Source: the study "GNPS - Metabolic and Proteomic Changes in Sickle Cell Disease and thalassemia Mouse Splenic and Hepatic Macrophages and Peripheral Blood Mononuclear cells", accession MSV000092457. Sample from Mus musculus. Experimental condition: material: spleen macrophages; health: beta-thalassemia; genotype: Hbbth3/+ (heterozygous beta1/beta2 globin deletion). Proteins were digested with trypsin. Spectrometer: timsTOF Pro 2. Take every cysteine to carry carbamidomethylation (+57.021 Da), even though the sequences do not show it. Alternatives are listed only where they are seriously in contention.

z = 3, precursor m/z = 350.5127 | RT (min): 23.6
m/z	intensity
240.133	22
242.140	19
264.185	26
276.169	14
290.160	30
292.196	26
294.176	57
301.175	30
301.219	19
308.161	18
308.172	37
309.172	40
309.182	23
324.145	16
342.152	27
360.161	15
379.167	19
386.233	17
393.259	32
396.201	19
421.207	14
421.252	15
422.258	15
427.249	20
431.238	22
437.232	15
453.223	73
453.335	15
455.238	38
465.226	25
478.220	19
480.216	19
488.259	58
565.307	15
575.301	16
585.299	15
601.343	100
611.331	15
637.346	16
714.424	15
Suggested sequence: YGDLLGHFK
Estimated probability: 90%
Modifications: none | Molecular formula: C50H72N12O13 | Theoretical neutral mass: 1048.5342 Da | Matched intensity: 39% | Bond coverage: 5 of 8 | Protein match: Bis(monoacylglycero)phosphate synthase CLN5 (Cln5, Q3UMW8) | Residues: 89-97 | Order taken from the database: Y1-D3, F8-K9
Explained peaks: 276.169 -> y2-H2O; 294.176 -> y2; 301.175 -> y5(2+); 308.172 -> int(LGH); 342.152 -> int(GHF); 421.252 -> int(LLGH); 431.238 -> y3; 455.238 -> int(LGHF); 488.259 -> y4; 601.343 -> y5; 714.424 -> y6